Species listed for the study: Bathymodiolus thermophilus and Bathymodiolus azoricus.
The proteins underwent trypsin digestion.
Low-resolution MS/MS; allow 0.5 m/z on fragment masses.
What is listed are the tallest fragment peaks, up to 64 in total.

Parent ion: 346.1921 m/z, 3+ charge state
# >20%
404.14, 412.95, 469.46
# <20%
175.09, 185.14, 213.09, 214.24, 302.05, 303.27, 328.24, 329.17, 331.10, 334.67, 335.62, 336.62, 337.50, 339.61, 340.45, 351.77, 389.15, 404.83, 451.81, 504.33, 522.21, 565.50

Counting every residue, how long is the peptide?
A total of 8 residues.

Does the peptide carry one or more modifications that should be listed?
No, none to report.

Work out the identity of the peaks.
185.14 is a2, 213.09 is b2, 303.27 is y2, 339.61 is y5-18^2, 412.95 is y6^2, 469.46 is y7^2

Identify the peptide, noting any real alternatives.
  VLQMFDKR (very likely)

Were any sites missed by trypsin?
Yes, 1; the enzyme did not cut after K7.

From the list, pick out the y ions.
y2, y6 and y7.